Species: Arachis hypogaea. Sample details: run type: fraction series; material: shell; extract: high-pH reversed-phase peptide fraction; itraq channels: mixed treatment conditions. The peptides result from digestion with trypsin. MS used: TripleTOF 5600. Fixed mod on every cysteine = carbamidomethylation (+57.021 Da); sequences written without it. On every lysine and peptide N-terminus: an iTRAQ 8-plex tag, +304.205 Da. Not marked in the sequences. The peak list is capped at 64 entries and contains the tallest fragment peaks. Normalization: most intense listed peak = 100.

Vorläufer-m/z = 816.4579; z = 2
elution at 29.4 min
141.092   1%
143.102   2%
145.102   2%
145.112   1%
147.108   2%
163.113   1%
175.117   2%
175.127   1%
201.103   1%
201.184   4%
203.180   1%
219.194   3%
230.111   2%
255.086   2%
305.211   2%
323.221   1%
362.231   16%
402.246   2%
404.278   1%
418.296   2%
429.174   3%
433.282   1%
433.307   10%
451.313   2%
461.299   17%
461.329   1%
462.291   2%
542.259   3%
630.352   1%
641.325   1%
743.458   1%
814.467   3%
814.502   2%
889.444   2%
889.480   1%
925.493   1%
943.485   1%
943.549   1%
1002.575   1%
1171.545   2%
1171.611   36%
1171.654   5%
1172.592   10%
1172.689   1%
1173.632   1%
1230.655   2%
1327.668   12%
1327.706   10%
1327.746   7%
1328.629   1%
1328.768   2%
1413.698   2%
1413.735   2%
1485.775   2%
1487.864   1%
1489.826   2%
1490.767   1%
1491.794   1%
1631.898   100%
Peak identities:
175.117 y1 +R
402.246 y3 +QV
630.352 y5 +VE
814.467 y7 +AI
1171.611 y10 +PME
362.231 b1 +G
461.299 b2 +V
889.480 b6
1002.575 b7 +I
1230.655 b9 +VE
925.493 y8-H2O
433.307 a2
1631.898 parent
429.174 internal PMEA
542.259 internal PMEAI
641.325 internal PMEAIV
305.211 cleaved tag
Plausible peptides:
1. GVPMEAIVEQVR, 99%
Elemental formula: C64[13C]7H122N19[15N]O21S
Calculated monoisotopic mass: 1630.9019 Da
Matched intensity: 66%
Residues the ladder does not order: P3-E5, V8-E9, Q10-V11